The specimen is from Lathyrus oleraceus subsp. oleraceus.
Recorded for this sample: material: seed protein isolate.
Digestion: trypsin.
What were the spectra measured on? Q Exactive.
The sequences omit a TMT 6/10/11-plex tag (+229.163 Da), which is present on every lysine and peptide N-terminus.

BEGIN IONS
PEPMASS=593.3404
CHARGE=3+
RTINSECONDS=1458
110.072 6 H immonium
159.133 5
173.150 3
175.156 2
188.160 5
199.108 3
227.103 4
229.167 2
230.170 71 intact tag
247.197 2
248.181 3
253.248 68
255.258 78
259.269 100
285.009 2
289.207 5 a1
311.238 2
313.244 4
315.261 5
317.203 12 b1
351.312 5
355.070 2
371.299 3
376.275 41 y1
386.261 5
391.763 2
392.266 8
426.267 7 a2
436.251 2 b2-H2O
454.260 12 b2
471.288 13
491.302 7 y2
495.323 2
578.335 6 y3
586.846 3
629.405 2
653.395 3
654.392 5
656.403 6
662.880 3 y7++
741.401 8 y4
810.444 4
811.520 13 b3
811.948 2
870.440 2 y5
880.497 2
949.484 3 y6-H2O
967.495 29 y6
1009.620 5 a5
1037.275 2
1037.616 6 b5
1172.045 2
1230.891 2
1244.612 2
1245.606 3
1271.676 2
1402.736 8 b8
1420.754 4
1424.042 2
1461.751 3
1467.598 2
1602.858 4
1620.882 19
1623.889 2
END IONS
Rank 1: SHKPEYSN(deam)K - firm
Molecular formula: C71[13C]12H131N16[15N]3O23; Calculated monoisotopic mass: 1776.9979 Da; Share of listed intensity explained: 38%; Bond coverage: 8 of 8; Precursor neutral mass: 1776.999 Da